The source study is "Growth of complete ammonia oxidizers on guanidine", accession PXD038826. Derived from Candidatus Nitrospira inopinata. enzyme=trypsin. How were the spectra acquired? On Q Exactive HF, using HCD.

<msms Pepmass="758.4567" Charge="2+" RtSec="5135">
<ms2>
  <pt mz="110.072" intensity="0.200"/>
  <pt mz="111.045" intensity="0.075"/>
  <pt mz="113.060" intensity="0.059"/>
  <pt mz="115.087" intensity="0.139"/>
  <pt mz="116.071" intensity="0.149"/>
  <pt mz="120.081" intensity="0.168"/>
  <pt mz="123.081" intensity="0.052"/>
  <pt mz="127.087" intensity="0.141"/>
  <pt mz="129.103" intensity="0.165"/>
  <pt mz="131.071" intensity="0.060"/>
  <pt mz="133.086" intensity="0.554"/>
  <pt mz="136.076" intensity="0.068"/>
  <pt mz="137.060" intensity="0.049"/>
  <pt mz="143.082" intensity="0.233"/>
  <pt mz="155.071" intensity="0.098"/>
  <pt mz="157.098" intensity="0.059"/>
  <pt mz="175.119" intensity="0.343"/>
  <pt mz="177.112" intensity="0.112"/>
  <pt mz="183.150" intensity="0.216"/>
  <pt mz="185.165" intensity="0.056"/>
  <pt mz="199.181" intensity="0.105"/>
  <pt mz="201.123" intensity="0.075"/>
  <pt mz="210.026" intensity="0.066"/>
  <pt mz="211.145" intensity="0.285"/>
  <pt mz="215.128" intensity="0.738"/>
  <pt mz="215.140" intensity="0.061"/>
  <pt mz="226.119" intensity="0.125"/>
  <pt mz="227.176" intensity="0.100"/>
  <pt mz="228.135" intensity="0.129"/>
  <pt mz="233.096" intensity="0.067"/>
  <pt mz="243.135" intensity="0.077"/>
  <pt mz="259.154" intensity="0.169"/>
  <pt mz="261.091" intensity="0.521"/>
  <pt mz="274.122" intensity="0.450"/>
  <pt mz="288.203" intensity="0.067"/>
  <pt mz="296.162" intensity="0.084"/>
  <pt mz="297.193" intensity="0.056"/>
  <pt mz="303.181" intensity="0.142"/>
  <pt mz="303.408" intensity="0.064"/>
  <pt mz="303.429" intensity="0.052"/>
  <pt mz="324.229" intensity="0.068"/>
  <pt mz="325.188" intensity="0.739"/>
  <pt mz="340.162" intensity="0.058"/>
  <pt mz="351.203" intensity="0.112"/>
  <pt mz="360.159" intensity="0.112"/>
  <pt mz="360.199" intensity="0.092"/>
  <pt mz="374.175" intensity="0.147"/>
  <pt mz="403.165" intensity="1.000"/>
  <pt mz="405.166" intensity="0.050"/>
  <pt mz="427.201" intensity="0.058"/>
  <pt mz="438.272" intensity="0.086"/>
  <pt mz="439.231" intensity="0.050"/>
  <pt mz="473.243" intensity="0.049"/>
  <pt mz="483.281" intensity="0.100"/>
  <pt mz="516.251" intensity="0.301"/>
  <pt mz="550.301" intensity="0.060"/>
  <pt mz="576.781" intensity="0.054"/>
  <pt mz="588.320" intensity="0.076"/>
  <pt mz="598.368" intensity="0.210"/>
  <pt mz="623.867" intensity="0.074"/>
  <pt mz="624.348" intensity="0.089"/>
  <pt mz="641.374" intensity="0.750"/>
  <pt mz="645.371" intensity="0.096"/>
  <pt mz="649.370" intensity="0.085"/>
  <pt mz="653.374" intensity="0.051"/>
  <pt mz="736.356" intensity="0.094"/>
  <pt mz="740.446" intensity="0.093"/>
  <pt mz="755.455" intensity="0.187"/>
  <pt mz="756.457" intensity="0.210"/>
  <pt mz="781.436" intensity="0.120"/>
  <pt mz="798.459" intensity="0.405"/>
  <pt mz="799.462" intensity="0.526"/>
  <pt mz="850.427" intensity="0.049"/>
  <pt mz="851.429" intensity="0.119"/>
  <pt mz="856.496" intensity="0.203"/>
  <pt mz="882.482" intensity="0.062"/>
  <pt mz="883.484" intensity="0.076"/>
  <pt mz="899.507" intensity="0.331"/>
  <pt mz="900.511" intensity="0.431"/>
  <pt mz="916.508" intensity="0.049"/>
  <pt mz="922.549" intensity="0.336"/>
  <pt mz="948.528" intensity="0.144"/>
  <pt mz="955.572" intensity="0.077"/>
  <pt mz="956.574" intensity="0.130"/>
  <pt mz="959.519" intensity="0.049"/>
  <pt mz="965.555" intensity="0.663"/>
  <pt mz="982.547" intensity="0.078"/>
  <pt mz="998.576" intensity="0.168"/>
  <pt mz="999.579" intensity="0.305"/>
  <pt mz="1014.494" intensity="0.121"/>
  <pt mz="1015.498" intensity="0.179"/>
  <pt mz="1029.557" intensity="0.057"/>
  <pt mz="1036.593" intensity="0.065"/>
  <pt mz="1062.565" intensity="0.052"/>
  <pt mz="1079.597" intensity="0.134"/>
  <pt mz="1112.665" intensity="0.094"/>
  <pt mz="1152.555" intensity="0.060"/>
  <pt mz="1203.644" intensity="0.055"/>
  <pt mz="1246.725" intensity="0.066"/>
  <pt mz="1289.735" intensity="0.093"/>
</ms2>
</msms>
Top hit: ILPLNPQVPPTK[Carbamyl]R - 0.90
Mods: carbamylation on K12 | Chemical formula: C69H118N20O18 | Error: +3.7 ppm | Intensity explained: 17% | Cleavages seen: 7 of 12 | Protein: Plastocyanin-like domain-containing protein (NITINOP_0723, A0A0S4KVS0)
Peak labels:
| m/z | ion |
|---|---|
| 175.12 | y1 |
| 199.18 | a2 |
| 227.18 | b2 |
| 324.23 | b3 |
| 483.28 | y8 2+ |
| 624.35 | y5-NH3 |
| 641.37 | y5 |
| 645.37 | y11 2+ |
| 740.45 | y6 |
| 948.53 | y8-NH3 |
| 965.56 | y8 |
| 1062.57 | y9-NH3 |
| 1079.60 | y9 |
| 1289.74 | y11 |